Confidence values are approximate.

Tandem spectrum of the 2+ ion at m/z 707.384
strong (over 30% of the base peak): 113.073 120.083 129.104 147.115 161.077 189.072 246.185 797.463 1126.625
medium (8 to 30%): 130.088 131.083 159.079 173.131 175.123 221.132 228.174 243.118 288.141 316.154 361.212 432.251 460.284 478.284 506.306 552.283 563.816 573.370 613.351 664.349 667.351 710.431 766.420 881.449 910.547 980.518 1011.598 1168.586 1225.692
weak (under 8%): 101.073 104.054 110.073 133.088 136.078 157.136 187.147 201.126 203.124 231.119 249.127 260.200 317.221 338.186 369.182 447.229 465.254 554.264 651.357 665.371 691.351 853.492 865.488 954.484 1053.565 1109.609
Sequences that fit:
1) GMVN(+0.98)TISHLVDVK 0.99
PTMs: deamidation on N4
Chemical formula: C61H104N16O20S
Cleavages seen: 11 of 12
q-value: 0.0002
Species: Carnobacterium divergens
Order not fixed by the main ion series: G1-M2
Fragment assignments:
imm. M: 104.054
imm. H: 110.073
y1-H2O+: 129.104
y1-NH3+: 130.088
y1+: 147.115
a2+: 161.077
internal IS-CO: 173.131
b2+: 189.072
internal IS: 201.126
internal MV-CO: 203.124
y2-H2O+: 228.174
internal MV: 231.119
y2+: 246.185
b3+: 288.141
internal VN(+0.98)T: 316.154
internal ISH: 338.186
y3+: 361.212
y4+: 460.284
internal HLVD: 465.254
y9++: 506.306
y10++: 563.816
y5+: 573.370
y11++: 613.351
y6+: 710.431
y7+: 797.463
y8+: 910.547
b9+: 954.484
y9+: 1011.598
y10-NH3+: 1109.609
y10+: 1126.625
b11+: 1168.586
y11+: 1225.692

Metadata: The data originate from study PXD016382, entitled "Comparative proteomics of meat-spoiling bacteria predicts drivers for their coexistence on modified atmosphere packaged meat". Recorded for this sample: material: bacterial cells; medium: meat simulation medium; time: exponential growth phase. Protease for the digest: trypsin. Note that the data were acquired on Q Exactive HF-X with HCD fragmentation.